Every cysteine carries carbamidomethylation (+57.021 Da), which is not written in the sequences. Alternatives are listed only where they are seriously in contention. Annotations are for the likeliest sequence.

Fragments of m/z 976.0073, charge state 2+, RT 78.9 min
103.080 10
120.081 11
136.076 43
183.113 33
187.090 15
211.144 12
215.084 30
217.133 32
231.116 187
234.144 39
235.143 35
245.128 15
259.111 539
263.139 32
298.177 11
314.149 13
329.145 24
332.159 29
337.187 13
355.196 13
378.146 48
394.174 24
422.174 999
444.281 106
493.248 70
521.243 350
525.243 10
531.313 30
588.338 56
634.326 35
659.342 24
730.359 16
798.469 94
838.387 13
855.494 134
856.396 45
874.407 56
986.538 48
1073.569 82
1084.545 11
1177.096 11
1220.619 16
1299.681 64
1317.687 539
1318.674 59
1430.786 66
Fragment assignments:
ion	m/z
y2+ +SK	234.144
y4+ +PL	444.281
y5+ +S	531.313
y6+ +G	588.338
y8+ +PL	798.469
y9+ +G	855.494
y10+ +M	986.538
y11+ +S	1073.569
y12+ +F	1220.619
y13+ +P	1317.687
y13++	659.342
y14+ +I	1430.786
b2+ +(+26.02)-TM	259.111
b3+ +Y	422.174
b4+ +V	521.243
b5+ +I	634.326
y13-H2O+	1299.681
a2+	231.116
a3+	394.174
a4+	493.248
internal-IP	211.144
internal-PF-CO	217.133
internal-YV-CO	235.143
internal-PF	245.128
internal-YV	263.139
internal-SPL	298.177
internal-PFS-H2O	314.149
internal-PFS	332.159
internal-PLGS	355.196
imm F	120.081
imm Y	136.076
What it could be:
#1 (+26.02)-TMYVIPFSMGPLGSPLSK (90%)
Calculated mass: 1949.9995 Da
Backbone bonds with an ion: 13 of 17
Source protein: Phosphoenolpyruvate carboxykinase, cytosolic [GTP] (PCK1, P35558)
Neutral mass: 1950.000 Da
Order not shown by the fragments: T1-M2, P11-L12, P15-L16, S17-K18

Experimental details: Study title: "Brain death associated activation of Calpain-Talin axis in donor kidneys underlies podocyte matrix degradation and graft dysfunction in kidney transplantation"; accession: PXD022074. The specimen is from Homo sapiens. The protease used was trypsin. Which instrument? Q Exactive HF.